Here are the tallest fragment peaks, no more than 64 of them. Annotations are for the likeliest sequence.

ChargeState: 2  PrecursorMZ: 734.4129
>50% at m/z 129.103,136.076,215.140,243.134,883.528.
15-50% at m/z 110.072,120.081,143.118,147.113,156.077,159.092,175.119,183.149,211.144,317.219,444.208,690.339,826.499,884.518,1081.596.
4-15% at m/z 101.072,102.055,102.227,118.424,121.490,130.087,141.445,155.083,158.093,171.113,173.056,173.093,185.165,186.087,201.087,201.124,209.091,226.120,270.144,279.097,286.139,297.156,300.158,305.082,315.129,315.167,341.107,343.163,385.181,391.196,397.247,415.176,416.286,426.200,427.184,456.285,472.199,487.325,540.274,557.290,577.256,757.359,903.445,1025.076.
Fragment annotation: {"imm(E)": 102.055, "y1-H2O": 129.103, "y1-NH3": 130.087, "y1": 147.113, "a2": 215.140, "b2": 243.134, "int. DGI": 286.139, "b3": 300.158, "y3": 317.219, "int. GDGI": 343.163, "b4": 415.176, "y4": 416.286, "a5": 444.208, "b5": 472.199, "y5": 487.325, "y8": 826.499, "y9": 883.528}
Shortlist:
1. IEGDGIGPEIAVAVK (very likely, 90%)
Modifications: none
Chemical formula: C65H110N16O22
Cleavages seen: 10 of 14
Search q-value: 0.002
Termini: one end was not made by the enzyme
Order taken from the database: I1-E2, P8-I10, A13-V14

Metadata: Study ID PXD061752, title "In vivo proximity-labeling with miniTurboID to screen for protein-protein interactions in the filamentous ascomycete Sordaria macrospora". The specimen is from Sordaria macrospora. Experimental condition: material: mycelium, biotin affinity-enriched proteins; medium: Biomalt maize medium. Digestion: trypsin. Instrument: Q Exactive HF. Note that fragments of known charge are reported as if singly charged.